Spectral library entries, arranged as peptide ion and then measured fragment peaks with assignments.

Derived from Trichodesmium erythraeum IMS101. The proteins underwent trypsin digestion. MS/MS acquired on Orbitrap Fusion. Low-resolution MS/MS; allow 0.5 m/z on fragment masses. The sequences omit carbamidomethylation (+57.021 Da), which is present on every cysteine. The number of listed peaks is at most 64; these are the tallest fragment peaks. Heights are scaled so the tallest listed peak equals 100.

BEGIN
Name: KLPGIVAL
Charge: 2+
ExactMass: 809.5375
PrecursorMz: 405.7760
#MZ	Abund	assignment
268.1	100
132.1	51	y(1)
367.2	47
339.2	37	b(3)
509.3	37	b(5)
203.0	32	y(2)
368.2	31
510.4	28
269.0	28
240.1	25
438.2	25
129.2	23
285.2	20
155.0	16
492.2	15	b(5)-NH3
340.2	15
580.4	14	a(6)
608.4	13	b(6)
341.2	11
410.2	11
175.0	11
481.4	11	a(5)
493.3	10
581.3	10
371.1	10
439.2	10
143.1	10
197.1	10
136.0	9
171.1	9
313.3	9
609.3	8
411.2	8
204.2	8
338.4	8
311.3	8	a(3)
427.1	8
172.1	7
291.1	7
270.1	7
149.0	7
173.9	7
352.2	7
652.3	7
349.0	6
185.1	6	y(2)-H2O
509.6	6
156.9	6
130.2	6
387.1	6
183.1	6
480.3	6
396.1	6	b(4)
242.1	6	b(2)
339.7	6
225.1	6	b(2)-NH3
592.5	5
283.1	5
214.2	5	a(2)
203.4	5
505.2	5
381.2	5
478.1	5
607.3	5
END
ID confidence: 99%

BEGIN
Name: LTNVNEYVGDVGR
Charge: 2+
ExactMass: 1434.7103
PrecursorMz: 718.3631
#MZ	Abund	assignment
1008.4	100	y(9)
1009.4	92
331.2	89	y(3)
765.3	82	y(7)
602.3	55	y(6)
503.2	50	y(5)
766.3	49	y(7) isotope
175.0	46	y(1)
894.4	42	y(8)
311.1	37	b(3)-H2O
791.3	31
655.2	31
446.3	31	y(4)
895.4	30	y(8) isotope
214.1	29	y(2)-H2O
187.1	29	a(2)
186.0	28
215.1	27
136.1	27	immonium Y
232.1	26	y(2)
1051.4	25
1107.4	25	y(10)
621.2	25
1010.4	25
1221.6	25	y(11)
587.3	24
603.2	24	y(6) isotope
1122.4	23
543.4	23
504.2	23	y(5) isotope
143.1	22
260.2	22
610.2	22
753.2	22
129.1	21
568.2	21
992.4	21
1108.4	21	y(10) isotope
490.2	21
272.1	21
285.2	20
345.1	20
676.4	20
169.1	20
197.1	20	b(2)-H2O
767.3	20
601.3	20
1178.5	20
685.9	19
344.1	19
216.1	19
1222.5	19	y(11) isotope
790.3	19
227.1	19
898.5	19
411.2	19	b(4)-NH3
648.2	19
548.2	18
751.3	18
400.2	18	a(4)
332.2	18
523.3	18
586.0	18
710.2	18
END
ID confidence: 99%

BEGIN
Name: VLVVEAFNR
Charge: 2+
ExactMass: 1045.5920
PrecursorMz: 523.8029
#MZ	Abund	assignment
834.4	100	y(7)
735.4	96	y(6)
636.3	61	y(5)
185.2	54	a(2)
213.2	53	b(2)
835.4	46	y(7) isotope
736.3	37	y(6) isotope
507.3	37	y(4)
637.3	18	y(5) isotope
171.2	12
312.3	10	b(3)
508.3	10	y(4) isotope
947.5	9	y(8)
175.2	8	y(1)
436.2	8	y(3)
836.4	7
272.2	7	y(2)-NH3
199.2	6
737.4	6
214.2	6
419.2	6	y(3)-NH3
948.5	6	y(8) isotope
186.2	5
618.3	5	y(5)-H2O
817.3	4	y(7)-NH3
619.3	4
229.2	4
718.3	4	y(6)-NH3
267.3	4
328.2	4
184.9	3
212.8	3
300.2	3
402.2	3
201.1	3
490.2	3	y(4)-NH3
289.2	3	y(2)
399.2	3
816.4	2
313.2	2
638.3	2
437.2	2	y(3) isotope
417.7	2
157.2	2
818.4	2	y(7)-NH3 isotope
158.2	2
719.4	2	y(6)-NH3 isotope
447.2	1
836.0	1
262.1	1
420.2	1	y(3)-NH3 isotope
473.2	1
413.2	1
255.1	1
636.0	1
333.2	1
200.2	1
620.3	1
403.2	1
949.4	1
602.3	1
441.2	1
219.1	1
348.2	1
END
ID confidence: 99%

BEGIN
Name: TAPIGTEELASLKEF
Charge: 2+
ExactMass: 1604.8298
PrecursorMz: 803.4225
#MZ	Abund	assignment
183.2	100
1223.5	72	y(11)
129.1	65
423.1	56	y(3)
627.3	46
145.1	42	a(2)
694.2	41	y(6)
967.4	40
277.2	40
1224.6	39	y(11) isotope
1058.5	38
211.1	35
783.3	34
712.3	32
270.1	31	b(3)
715.4	28
268.2	28
635.3	28
840.7	26
599.3	25
784.3	24
880.4	24
811.1	23
173.1	22	b(2)
623.3	22	y(5)
130.2	21
801.4	21
583.2	21
765.3	21
184.1	20
424.2	20	y(3) isotope
671.4	20
728.3	20
530.3	19
688.3	19
740.3	19
159.1	19
717.9	18
498.2	18
213.2	18
741.3	17
647.6	17
440.3	17	b(5)
881.4	17
921.9	17
536.4	17	y(4)
369.2	16
638.5	16
681.0	16
785.1	16
128.8	16
634.7	16
201.1	16
529.3	15
240.1	15
807.4	15	y(7)
401.2	15
458.3	15
699.7	15
242.2	15	a(3)
573.2	15
538.3	15
601.3	15
990.5	14
END
ID confidence: 99%